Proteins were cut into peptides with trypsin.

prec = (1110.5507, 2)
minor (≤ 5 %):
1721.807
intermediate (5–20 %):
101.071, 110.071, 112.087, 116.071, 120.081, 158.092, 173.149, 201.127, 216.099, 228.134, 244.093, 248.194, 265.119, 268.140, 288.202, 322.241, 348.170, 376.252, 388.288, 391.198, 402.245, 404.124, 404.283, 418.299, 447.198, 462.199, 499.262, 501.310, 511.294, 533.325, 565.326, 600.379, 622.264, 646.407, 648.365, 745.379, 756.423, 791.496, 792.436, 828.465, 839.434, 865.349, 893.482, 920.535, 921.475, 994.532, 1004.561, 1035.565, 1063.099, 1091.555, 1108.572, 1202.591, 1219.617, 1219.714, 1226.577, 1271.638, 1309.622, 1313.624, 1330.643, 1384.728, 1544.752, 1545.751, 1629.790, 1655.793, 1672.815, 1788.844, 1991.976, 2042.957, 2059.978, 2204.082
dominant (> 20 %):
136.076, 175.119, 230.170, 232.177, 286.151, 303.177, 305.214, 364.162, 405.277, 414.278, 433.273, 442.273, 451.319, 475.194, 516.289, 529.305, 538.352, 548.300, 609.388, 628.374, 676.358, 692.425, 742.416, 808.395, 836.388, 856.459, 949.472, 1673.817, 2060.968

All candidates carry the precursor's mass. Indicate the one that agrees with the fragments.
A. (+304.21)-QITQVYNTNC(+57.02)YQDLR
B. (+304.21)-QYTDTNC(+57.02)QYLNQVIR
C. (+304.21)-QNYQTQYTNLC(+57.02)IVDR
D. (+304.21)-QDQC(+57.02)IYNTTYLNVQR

D = (+304.21)-QDQC(+57.02)IYNTTYLNVQR. b and y ions matched in the spectrum: 3 for A, 3 for B, 3 for C and 18 for D.

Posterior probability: 0.99
Peak identities: 101.071 (immonium Q) | 112.087 (immonium R-NH3) | 136.076 (immonium Y) | 158.092 (y1-NH3) | 175.119 (y1) | 286.151 (y2-NH3) | 303.177 (y2) | 305.214 (cleaved tag) | 391.198 (internal IYN) | 402.245 (y3) | 404.124 (internal DQC(+57.02)) | 405.277 (a1) | 433.273 (b1) | 499.262 (y4-NH3) | 516.289 (y4) | 548.300 (b2) | 648.365 (a3) | 676.358 (b3) | 792.436 (y6) | 808.395 (a4) | 836.388 (b4) | 893.482 (y7) | 921.475 (a5) | 949.472 (b5) | 994.532 (y8) | 1091.555 (y9-NH3) | 1108.572 (y9) | 1226.577 (b7) | 1271.638 (y10) | 1309.622 (b8-H2O) | 1384.728 (y11) | 1544.752 (y12) | 1655.793 (y13-NH3) | 1672.815 (y13)